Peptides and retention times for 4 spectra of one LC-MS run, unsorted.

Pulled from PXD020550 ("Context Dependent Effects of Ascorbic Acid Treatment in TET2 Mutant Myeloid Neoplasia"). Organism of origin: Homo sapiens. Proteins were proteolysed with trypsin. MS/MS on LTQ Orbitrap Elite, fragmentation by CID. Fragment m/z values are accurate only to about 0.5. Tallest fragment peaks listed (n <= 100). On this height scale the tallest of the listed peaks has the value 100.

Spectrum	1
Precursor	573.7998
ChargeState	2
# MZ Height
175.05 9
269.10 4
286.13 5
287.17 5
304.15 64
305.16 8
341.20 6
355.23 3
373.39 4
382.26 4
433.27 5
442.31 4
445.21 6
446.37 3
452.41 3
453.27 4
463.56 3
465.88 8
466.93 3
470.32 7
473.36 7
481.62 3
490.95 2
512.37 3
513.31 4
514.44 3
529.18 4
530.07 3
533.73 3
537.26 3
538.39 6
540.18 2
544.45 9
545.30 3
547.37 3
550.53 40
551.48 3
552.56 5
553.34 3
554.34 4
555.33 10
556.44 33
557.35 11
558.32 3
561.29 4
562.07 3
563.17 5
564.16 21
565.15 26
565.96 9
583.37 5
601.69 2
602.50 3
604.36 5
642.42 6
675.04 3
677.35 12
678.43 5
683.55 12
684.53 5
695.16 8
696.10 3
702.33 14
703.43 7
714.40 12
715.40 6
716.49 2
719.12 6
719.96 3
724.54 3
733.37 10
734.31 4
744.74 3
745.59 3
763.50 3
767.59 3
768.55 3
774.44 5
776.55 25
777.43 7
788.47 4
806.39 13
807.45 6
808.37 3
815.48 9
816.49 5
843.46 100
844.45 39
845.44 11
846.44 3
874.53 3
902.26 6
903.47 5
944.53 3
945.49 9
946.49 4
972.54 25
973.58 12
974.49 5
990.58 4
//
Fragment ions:
- b7, 843.46
- y2, 304.15
- b7 M+1, 844.45
- precursor-18^2, 565.15
- b8, 972.54
- y4, 564.16
- y6, 806.39
- y5, 677.35
- b8 M+1, 973.58
- b6, 714.40
- a5, 555.33
- a7, 815.48
- y7-17, 945.49
- y1, 175.05
- b4, 470.32
- b6 M+1, 715.40
- y6 M+1, 807.45
- b3, 341.20
- y3, 433.27
- y5 M+1, 678.43
- y2-18, 286.13
- b5, 583.37
- b4-17, 453.27
- y7-17 M+1, 946.49
Possible sequences:
1. AIREIMEER - 99%
Recorded at 31.0 min

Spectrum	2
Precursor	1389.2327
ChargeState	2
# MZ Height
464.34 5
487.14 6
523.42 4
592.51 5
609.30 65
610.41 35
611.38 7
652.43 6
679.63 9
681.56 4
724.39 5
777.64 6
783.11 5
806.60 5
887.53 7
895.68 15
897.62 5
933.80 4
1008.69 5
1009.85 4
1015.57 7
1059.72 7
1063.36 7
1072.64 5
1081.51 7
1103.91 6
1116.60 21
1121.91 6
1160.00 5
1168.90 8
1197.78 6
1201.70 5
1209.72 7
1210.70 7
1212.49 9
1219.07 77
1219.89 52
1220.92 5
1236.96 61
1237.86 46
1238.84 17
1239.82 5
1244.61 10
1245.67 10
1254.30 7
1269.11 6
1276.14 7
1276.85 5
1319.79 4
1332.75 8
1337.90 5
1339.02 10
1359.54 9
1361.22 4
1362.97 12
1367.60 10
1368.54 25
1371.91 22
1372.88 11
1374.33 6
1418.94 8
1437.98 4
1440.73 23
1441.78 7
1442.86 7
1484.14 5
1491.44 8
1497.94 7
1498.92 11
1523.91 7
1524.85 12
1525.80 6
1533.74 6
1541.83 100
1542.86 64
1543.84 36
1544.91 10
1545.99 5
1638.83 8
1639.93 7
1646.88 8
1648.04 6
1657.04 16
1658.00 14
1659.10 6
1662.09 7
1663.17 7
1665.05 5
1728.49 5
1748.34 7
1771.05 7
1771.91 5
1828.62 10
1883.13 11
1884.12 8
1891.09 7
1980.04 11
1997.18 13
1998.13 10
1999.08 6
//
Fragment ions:
- y13, 1541.83
- y21^2, 1219.07
- y5, 609.30
- y13 M+1, 1542.86
- b11, 1236.96
- b11 M+1, 1237.86
- y12, 1440.73
- y9, 1116.60
- y14, 1657.04
- b8, 895.68
- y14 M+1, 1658.00
- y17, 1997.18
- y13-17, 1524.85
- y16, 1883.13
- y17-17, 1980.04
- y17 M+1, 1998.13
- y10, 1244.61
- y16 M+1, 1884.12
- y14-18, 1638.83
- y12 M+1, 1441.78
- b15 M+1, 1663.17
- y13-18, 1523.91
- y7, 887.53
- b17, 1891.09
- b15, 1662.09
- y18^2, 1063.36
- y8, 1015.57
- y13-17 M+1, 1525.80
- b10-18, 1103.91
- b10, 1121.91
- y6, 724.39
- b9, 1008.69
- b12, 1337.90
- y5-17, 592.51
- b12-18, 1319.79
Possible sequences:
1. LLDTPIKNLLDTPVKTQYDFPSCR - 99%
Recorded at 81.1 min

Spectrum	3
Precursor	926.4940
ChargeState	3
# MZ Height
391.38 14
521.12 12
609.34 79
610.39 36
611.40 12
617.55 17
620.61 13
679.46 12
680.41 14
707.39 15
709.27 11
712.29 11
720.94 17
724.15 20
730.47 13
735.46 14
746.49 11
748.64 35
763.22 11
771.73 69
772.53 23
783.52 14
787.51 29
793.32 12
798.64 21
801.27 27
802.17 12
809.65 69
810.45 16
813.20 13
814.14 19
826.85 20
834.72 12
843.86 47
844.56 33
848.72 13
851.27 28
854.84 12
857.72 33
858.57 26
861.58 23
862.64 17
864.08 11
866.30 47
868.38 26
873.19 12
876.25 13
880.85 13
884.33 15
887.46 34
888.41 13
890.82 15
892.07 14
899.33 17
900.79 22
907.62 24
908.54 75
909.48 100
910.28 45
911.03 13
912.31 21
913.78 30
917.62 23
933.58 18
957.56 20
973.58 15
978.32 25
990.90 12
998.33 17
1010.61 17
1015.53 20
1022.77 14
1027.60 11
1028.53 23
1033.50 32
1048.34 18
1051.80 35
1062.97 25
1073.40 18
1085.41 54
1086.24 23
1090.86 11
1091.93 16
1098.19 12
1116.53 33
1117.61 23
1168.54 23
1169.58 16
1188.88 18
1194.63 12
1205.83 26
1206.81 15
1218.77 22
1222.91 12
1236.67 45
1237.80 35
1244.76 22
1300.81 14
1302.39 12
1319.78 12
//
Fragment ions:
- y5, 609.34
- y13^2, 771.73
- b19^2, 1085.41
- b11, 1236.67
- y5 M+1, 610.39
- b11 M+1, 1237.80
- y7, 887.46
- y9, 1116.53
- y9 M+1, 1117.61
- y10, 1244.76
- y21^2 or b11-18, 1218.77
- y8, 1015.53
- y12^2, 720.94
- b7^2, 391.38
- y7 M+1, 888.41
- b23^2, 1302.39
- b18^2, 1027.60
Possible sequences:
1. LLDTPIKNLLDTPVKTQYDFPSCR - 99%
Recorded at 85.8 min

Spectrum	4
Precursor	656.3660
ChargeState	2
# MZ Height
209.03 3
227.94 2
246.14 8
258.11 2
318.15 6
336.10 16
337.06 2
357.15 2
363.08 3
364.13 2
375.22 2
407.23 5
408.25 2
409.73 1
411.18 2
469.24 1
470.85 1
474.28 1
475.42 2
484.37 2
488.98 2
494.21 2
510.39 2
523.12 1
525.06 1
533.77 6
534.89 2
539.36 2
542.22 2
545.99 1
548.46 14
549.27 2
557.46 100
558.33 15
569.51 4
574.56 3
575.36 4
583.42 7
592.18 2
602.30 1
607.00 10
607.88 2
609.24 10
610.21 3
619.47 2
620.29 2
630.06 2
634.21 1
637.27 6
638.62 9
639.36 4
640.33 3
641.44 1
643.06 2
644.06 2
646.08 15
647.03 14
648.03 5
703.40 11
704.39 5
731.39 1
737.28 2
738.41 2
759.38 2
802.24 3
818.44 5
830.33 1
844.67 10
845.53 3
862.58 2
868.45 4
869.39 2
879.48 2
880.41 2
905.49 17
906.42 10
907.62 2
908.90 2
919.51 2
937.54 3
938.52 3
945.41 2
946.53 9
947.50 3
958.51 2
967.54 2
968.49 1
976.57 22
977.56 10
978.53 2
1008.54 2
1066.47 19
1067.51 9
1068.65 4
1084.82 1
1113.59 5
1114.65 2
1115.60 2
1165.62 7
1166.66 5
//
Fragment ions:
- y10^2, 557.46
- y9, 976.57
- b10, 1066.47
- y8, 905.49
- b3, 336.10
- y10-18^2, 548.46
- y6, 703.40
- y8 M+1, 906.42
- y9 M+1, 977.56
- y11^2, 607.00
- b6, 609.24
- b10 M+1, 1067.51
- y2, 246.14
- b11, 1165.62
- b3-18, 318.15
- b4, 407.23
- y10, 1113.59
- y6 M+1, 704.39
- b11 M+1, 1166.66
- y7, 818.44
- y5, 575.36
- b6 M+1, 610.21
- b9, 937.54
- y3-18, 357.15
- b4 M+1, 408.25
- y10 M+1, 1114.65
Possible sequences:
1. VVHASDKTVEVK - 99%
Recorded at 14.2 min